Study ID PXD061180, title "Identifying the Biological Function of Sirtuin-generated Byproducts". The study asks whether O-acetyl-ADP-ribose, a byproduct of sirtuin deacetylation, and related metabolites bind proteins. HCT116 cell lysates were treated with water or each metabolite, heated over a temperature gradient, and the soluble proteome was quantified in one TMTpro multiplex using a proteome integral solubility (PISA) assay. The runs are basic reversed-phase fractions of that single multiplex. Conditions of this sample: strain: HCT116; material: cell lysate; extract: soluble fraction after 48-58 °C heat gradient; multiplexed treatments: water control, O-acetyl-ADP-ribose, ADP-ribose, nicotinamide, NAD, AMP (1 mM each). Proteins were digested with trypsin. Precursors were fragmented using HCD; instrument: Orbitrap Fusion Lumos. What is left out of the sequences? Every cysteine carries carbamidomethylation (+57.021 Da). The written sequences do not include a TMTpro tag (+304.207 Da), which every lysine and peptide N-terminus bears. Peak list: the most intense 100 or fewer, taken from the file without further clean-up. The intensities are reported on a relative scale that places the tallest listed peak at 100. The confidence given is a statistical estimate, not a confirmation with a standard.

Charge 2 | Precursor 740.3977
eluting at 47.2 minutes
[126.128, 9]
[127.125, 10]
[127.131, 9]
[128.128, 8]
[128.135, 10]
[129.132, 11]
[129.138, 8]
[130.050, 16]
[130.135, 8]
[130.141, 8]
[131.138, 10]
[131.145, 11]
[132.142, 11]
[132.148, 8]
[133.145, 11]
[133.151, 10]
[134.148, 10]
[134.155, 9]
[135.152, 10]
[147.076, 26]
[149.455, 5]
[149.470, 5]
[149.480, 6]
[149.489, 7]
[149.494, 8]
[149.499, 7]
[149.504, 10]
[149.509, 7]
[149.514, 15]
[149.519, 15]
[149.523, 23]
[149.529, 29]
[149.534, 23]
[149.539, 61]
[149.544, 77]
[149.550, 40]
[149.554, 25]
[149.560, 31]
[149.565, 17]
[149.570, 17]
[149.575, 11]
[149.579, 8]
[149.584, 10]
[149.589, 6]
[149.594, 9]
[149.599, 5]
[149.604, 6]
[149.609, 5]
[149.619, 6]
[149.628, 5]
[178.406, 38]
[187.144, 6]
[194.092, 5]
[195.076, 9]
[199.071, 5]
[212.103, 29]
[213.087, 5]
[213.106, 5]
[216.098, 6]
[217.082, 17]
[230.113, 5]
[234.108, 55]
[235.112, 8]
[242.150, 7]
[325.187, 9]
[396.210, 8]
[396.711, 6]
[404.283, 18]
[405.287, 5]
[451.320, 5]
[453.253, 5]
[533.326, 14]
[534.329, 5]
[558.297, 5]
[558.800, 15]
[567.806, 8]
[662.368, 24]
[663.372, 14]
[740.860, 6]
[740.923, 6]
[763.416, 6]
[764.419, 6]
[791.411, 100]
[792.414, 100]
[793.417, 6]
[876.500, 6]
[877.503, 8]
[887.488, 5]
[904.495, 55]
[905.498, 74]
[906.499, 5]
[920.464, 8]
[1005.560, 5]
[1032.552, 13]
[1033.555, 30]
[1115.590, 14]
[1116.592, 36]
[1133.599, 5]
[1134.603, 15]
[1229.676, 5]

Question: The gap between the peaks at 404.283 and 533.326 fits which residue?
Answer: The difference is 129.043, which corresponds to glutamate (E), residue mass 129.043.

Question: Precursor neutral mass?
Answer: 1478.781 Da, which is the difference m/z − 1.00728 multiplied by 2.

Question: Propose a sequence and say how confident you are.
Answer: VEEEIQTLSQ, 99%

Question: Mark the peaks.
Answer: 147.08 -> y1 | 234.11 -> y2 | 404.28 -> b1 | 533.33 -> b2 | 662.37 -> b3 | 791.41 -> b4 | 904.50 -> b5 | 1032.55 -> b6 | 1133.60 -> b7 | 216.10 -> y2-H2O | 217.08 -> y2-NH3 | 1115.59 -> b7-H2O | 763.42 -> a4 | 876.50 -> a5 | 126.13 -> reporter ion | 127.13 -> reporter ion | 127.13 -> reporter ion | 128.13 -> reporter ion | 128.14 -> reporter ion | 129.13 -> reporter ion | 129.14 -> reporter ion | 130.14 -> reporter ion | 130.14 -> reporter ion | 131.14 -> reporter ion | 131.15 -> reporter ion | 132.14 -> reporter ion | 132.15 -> reporter ion | 133.15 -> reporter ion | 133.15 -> reporter ion | 134.15 -> reporter ion | 134.16 -> reporter ion | 135.15 -> reporter ion | 235.11 -> y2 isotope | 405.29 -> b1 isotope | 534.33 -> b2 isotope | 663.37 -> b3 isotope | 764.42 -> a4 isotope | 792.41 -> b4 isotope | 793.42 -> b4 2nd isotope